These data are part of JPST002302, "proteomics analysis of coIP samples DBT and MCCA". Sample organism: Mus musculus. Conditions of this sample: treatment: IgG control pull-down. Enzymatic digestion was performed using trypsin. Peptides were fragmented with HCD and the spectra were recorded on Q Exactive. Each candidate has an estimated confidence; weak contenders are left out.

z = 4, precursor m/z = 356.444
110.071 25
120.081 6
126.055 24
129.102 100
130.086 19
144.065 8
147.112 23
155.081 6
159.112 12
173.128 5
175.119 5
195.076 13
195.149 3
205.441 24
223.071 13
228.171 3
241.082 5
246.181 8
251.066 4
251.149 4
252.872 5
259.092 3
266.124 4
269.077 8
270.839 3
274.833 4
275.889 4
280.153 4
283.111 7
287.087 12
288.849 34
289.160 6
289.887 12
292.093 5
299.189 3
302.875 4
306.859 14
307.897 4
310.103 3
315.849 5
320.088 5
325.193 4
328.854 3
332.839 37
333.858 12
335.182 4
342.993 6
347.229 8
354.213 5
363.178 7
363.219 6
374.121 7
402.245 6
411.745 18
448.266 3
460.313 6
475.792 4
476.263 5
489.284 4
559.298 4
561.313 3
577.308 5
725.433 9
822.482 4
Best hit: (+42.01)-EDSVKPGAHLTVK (99%)
PTMs: acetylation on the N-terminus | Molecular formula: C62H103N17O21 | Matched intensity: 48% | Bond coverage: 10 of 12 | Residues the ladder does not order: E1-D2, G7-A8
Fragment ions: {"y1-H2O": 129.10, "immonium H": 110.07, "y1": 147.11, "y1-NH3": 130.09, "y8^2": 411.75, "b2": 287.09, "y7": 725.43, "a1": 144.07, "y2": 246.18, "b2-H2O": 269.08, "y3": 347.23, "b3": 374.12, "internal PGAH": 363.18, "y4": 460.31, "y7^2": 363.22, "y7-H2O^2": 354.21, "internal PGAHLT": 577.31, "internal PGAHL": 476.26, "y9^2": 475.79, "y8^3": 274.83, "y8": 822.48, "internal GAH": 266.12, "y5^2": 299.19, "y2-H2O": 228.17, "a2": 259.09}